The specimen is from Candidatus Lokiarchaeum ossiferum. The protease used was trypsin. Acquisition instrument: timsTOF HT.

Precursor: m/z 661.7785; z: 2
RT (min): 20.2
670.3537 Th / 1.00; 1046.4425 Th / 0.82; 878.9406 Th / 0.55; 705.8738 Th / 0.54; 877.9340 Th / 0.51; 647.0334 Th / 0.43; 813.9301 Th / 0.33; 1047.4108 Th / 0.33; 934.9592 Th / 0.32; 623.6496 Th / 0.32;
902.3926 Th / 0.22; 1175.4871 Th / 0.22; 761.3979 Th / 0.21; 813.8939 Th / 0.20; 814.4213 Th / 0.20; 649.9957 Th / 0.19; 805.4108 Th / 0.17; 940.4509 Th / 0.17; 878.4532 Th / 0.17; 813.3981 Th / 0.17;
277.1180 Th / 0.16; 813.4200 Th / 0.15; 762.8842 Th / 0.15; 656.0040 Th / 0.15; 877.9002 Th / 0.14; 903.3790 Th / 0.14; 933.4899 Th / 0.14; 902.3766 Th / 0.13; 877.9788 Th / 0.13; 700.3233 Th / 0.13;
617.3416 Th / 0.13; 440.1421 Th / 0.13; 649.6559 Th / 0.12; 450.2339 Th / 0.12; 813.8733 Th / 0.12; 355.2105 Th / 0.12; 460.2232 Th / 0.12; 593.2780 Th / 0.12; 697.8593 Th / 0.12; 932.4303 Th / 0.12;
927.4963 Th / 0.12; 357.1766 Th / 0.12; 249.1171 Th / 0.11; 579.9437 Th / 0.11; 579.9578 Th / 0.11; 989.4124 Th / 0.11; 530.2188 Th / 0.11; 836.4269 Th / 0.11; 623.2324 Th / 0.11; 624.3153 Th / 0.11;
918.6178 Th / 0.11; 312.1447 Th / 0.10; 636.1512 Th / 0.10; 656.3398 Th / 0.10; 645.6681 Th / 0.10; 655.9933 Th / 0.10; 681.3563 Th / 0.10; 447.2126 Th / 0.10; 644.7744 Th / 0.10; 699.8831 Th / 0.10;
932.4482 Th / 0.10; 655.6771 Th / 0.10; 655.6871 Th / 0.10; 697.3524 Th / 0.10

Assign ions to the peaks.
y4 450.2339, y6 +YS 700.3233, y8 +SD 902.3926, y9 +S 989.4124, y10 +G 1046.4425, y11 +E 1175.4871, b2 +FE 277.1180, b6 623.2324

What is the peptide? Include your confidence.
FEGSSDYSTSSR (prob. 0.99)

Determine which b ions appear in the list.
b2 and b6.

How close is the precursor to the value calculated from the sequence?
That is an error of +0.2 ppm, since the calculated m/z is 661.7784.